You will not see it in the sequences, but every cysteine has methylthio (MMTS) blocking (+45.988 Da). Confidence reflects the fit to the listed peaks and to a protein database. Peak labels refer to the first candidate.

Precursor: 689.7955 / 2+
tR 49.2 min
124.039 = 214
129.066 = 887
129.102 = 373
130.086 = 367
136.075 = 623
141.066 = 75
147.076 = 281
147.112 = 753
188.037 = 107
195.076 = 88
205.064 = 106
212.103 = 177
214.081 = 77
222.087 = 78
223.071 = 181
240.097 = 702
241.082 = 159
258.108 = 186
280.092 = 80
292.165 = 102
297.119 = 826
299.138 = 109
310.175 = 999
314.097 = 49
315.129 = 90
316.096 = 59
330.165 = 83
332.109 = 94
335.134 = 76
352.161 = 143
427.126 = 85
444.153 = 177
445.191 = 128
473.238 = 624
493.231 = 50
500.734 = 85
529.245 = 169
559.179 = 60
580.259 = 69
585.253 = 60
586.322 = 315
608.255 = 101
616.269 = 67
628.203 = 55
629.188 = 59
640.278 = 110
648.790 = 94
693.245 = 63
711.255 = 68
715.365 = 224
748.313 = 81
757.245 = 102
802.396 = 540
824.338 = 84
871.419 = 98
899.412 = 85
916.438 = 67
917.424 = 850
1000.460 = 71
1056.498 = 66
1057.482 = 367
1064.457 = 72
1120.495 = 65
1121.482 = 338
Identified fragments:
147.112	y1+ +K
310.175	y2+ +Y
473.238	y3+ +Y
586.322	y4+ +L
715.365	y5+ +E
802.396	y6+ +S
917.424	y7+ +N(deam)
1064.457	y8+ +M(ox)
1121.482	y9+ +G
258.108	b2+ +EQ
315.129	b3+ +G
129.102	y1-H2O+
130.086	y1-NH3+
292.165	y2-H2O+
899.412	y7-H2O+
1000.460	y8-CH4SO+
1057.482	y9-CH4SO+
616.269	y10-H2O++
240.097	b2-H2O+
241.082	b2-NH3+
297.119	b3-H2O+
444.153	b4-H2O+
559.179	b5-H2O+
205.064	int(GM(ox))
314.097	int(N(deam)SE-H2O)
330.165	int(SEL)
332.109	int(N(deam)SE)
445.191	int(N(deam)SEL)
493.231	int(SELY)
136.075	imm. Y
Rank 1: EQGM(ox)N(deam)SELYYK (very high, 99%)
Elemental formula: C59H87N13O23S
Theoretical neutral mass: 1377.5758 Da
Mass error: +0.4 ppm
Intensity explained: 69%

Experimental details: Organism: Marchantia polymorpha. Enzyme: trypsin. The peptide ions were fragmented by HCD; the mass spectrometer was Orbitrap Exploris 480.